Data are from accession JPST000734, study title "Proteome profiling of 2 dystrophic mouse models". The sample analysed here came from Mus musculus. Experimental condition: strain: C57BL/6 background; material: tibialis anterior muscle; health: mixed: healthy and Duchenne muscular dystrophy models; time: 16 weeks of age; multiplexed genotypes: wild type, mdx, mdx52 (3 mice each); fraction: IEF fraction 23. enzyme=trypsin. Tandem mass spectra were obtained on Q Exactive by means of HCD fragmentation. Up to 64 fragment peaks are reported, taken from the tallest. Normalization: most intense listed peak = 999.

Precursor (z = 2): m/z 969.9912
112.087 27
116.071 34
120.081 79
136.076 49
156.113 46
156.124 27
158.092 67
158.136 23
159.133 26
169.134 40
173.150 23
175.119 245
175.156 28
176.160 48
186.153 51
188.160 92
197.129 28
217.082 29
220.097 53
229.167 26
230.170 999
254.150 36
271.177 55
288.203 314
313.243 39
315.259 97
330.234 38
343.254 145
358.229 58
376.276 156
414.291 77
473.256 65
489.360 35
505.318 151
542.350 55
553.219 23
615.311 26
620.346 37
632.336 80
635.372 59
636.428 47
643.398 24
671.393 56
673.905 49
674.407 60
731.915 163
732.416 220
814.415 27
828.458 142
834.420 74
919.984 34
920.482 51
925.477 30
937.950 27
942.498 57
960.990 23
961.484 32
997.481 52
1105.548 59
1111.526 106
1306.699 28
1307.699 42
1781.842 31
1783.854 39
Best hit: [+229.1629]-FNDK[+100.0160]YNPVGASELR
How sure: 0.40
Close rivals: -
Marked peaks: {"230.170": "whole tag", "288.203": "y2", "175.119": "y1", "828.458": "y8", "1111.526": "b6", "632.336": "y6", "120.081": "imm F", "834.420": "b4", "158.092": "y1-NH3", "942.498": "y9", "271.177": "y2-NH3", "997.481": "b5", "136.076": "imm Y", "254.150": "PVG internal", "961.484": "precursor-NH3^2", "925.477": "y9-NH3", "112.087": "imm R-NH3", "615.311": "y6-NH3", "960.990": "precursor-H2O^2"}